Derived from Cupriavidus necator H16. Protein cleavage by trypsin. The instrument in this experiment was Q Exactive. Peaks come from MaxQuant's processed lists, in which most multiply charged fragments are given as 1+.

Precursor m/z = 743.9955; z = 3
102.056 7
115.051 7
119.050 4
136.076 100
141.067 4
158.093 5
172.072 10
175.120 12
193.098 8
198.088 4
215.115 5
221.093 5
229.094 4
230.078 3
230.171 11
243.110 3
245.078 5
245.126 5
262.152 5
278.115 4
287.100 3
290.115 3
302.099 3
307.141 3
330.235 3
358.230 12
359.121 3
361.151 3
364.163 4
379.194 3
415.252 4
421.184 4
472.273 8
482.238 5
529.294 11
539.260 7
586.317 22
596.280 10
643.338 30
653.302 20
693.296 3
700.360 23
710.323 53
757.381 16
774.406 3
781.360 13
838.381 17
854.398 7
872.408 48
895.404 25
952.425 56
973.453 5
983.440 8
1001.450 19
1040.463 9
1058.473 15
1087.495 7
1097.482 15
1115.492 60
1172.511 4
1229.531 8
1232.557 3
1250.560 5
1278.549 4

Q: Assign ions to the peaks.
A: y1 +R 175.12, y2 +S 262.15, y4 +GY 482.24, y5 +G 539.26, y6 +G 596.28, y7 +G 653.30, y8 +G 710.32, y9 +A 781.36, y10 +G 838.38, y11 +G 895.40, y12 +G 952.43, y14 +GY 1172.51, y15 +G 1229.53, b1 +[TMT6plex]-Q 358.23, b2 +G 415.25, b3 +G 472.27, b4 +G 529.29, b5 +G 586.32, b6 +G 643.34, b7 +G 700.36, b8 +G 757.38, b9 +D 872.41, b10 +E 1001.45, b11 +G 1058.47, b12 +G 1115.49, b13 +Y 1278.55, y1-17 158.09, y2-17 245.13, y8-17 693.30, b9-18 854.40, b10-18 983.44, b11-18 1040.46, b12-18 1097.48, a1 330.24, a10 973.45, a12 1087.50, a13 1250.56, int GG 115.05, int GGG 172.07, int GY-28 193.10, int GY 221.09, int GGGG 229.09, int GGD 230.08, int GGGA 243.11, int DE 245.08, int GGY 278.12, int GGGD 287.10, int GDE 302.10, int GGDE 359.12, immonium E 102.06, immonium Y 136.08, cleaved tag 230.17

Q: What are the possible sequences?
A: [TMT6plex]-QGGGGGGGDEGGYGGGAGGGGGYSR (secure, 99%)

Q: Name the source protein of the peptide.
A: Single-stranded DNA-binding protein (ssb, A0A367PKY3), residues 112 to 136.

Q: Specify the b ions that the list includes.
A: b1, b2, b3, b4, b5, b6, b7, b8, b9, b10, b11, b12 and b13.